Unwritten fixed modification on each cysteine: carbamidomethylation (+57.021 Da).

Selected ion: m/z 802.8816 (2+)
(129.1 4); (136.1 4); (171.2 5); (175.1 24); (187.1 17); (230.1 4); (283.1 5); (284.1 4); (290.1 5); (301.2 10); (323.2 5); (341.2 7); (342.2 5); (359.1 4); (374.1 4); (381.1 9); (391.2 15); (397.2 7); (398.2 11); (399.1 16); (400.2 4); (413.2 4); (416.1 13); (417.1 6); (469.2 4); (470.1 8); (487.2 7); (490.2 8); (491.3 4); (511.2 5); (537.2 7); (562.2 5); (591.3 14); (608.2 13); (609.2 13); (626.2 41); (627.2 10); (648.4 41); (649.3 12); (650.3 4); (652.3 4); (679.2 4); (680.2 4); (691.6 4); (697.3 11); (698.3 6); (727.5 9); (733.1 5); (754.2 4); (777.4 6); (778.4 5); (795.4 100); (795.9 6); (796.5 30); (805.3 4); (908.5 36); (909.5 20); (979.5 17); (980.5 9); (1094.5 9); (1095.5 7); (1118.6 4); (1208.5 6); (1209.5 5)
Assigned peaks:
y1+: 175.1
y2+: 290.1
y3-NH3+: 374.1
y3+: 391.2
b4+: 397.2
y7++: 398.2
y4+: 490.2
b5+: 511.2
y5+: 591.3
b6-H2O+: 608.2
b6-NH3+: 609.2
b6+: 626.2
b6+ iso1: 627.2
y6+: 648.4
y6+ iso1: 649.3
b7-H2O+: 679.2
b7+: 697.3
b7+ iso1: 698.3
y7-H2O+: 777.4
y7+: 795.4
y8+: 908.5
y8+ iso1: 909.5
y9+: 979.5
y9+ iso1: 980.5
y10+: 1094.5
y10+ iso1: 1095.5
y11+: 1208.5
y11+ iso1: 1209.5
First choice: [Gln->pyro-Glu]-QVGENDAIFGTVTDR (confidence 99%)
PTMs: cyclisation to pyroglutamate on the N-terminus
Elemental formula: C68H105N19O26
Calculated mass: 1603.7478 Da
Mass error: +0.5 ppm
Cleavages seen: 11 of 14
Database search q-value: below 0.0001
Protein's organism: Trichodesmium erythraeum
Precursor neutral mass: 1603.749 Da

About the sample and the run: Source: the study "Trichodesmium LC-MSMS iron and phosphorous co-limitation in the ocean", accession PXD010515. The sample is from Trichodesmium erythraeum IMS101. Conditions of this sample: strain: IMS101. Protease for the digest: trypsin. Acquisition was done on Orbitrap Fusion. Fragment tolerance: 0.5 m/z.